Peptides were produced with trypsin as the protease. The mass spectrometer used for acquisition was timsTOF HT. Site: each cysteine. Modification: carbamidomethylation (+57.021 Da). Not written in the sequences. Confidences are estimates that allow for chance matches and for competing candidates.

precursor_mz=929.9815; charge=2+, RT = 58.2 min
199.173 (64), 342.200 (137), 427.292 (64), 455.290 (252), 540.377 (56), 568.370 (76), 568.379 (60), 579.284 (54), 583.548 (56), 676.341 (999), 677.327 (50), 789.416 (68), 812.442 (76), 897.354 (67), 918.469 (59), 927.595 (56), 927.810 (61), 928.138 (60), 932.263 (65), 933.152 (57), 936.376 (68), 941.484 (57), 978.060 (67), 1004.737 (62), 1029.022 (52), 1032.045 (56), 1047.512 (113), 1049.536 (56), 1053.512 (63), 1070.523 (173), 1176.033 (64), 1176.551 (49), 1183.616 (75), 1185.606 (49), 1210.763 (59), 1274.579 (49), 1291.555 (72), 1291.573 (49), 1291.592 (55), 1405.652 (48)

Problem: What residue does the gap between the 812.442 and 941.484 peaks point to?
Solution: Measured gap 129.042 versus residue mass 129.043: a match to glutamate (E).

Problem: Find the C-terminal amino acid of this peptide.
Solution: R, that is, arginine.

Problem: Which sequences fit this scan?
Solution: IIDILDEEEIPAGFER
ID confidence: 99%

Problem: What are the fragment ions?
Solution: y5 = 579.284, y6 +P = 676.341, y7 +I = 789.416, y8 +E = 918.469, y9 +E = 1047.512, y10 +E = 1176.551, y11 +D = 1291.573, b3 +IID = 342.200, b4 +I = 455.290, b5 +L = 568.370, b7 +DE = 812.442, b8 +E = 941.484, b9 +E = 1070.523, b10 +I = 1183.616, a4 = 427.292, a5 = 540.377